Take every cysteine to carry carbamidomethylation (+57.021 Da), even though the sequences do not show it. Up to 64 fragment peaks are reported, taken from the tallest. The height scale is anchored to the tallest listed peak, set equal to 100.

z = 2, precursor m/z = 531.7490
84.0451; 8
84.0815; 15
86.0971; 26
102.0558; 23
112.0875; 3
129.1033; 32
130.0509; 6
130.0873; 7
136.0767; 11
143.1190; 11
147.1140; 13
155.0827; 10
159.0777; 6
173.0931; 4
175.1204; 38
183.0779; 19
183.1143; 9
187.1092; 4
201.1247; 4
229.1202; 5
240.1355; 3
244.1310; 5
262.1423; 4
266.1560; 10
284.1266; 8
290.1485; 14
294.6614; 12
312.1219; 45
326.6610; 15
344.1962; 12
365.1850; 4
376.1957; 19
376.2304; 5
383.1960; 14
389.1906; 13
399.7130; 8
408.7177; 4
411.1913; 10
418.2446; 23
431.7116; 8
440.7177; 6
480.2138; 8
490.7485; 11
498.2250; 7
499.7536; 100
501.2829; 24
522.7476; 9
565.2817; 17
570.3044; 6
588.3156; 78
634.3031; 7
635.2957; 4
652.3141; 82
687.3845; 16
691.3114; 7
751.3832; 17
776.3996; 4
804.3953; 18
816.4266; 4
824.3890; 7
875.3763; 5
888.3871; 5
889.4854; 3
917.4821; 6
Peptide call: [Glu->pyro-Glu]-EAEVSM[Oxidation]KDR
Conf.: 99%
Alternative assignments: n/a
Modifications: cyclisation to pyroglutamate on the N-terminus and oxidation on M6
Chemical formula: C42H71N13O17S
Monoisotopic mass: 1061.4812 Da
Precursor mass error: +2.2 ppm
Intensity explained: 75%
Order not shown by the fragments: E1-A2
Marked peaks:
a_1	84.05
K-NH3 immonium	84.08
E immonium	102.06
R-NH3 immonium	112.09
a_2	155.08
y_1	175.12
b_2	183.08
int VS	187.11
int EV-CO	201.12
int EV	229.12
int KD	244.13
a_3	284.13
y_2	290.15
y_5-CH4SO++	294.66
b_3	312.12
y_5++	326.66
y_6-CH4SO++	344.20
y_6++	376.20
a_4	383.20
y_7-CH4SO++	408.72
b_4	411.19
y_3	418.24
y_7-H2O++	431.71
y_7++	440.72
b_5-H2O	480.21
b_5	498.23
precursor-CH4SO++	499.75
y_4-CH4SO	501.28
precursor-H2O++	522.75
y_4	565.28
y_5-CH4SO	588.32
y_5-H2O	634.30
y_5-H2O 13C	635.30
y_5	652.31
y_6-CH4SO	687.38
y_6	751.38
y_7-CH4SO	816.43
b_8-CH4SO	824.39
b_8	888.39

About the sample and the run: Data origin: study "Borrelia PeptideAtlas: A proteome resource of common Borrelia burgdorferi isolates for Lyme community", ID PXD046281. Sampled organism(s): Borreliella burgdorferi. Recorded for this sample: run type: fraction series; strain: B31-5A4; extract: total proteome, high pH reversed-phase fractionation; fraction: fraction 5.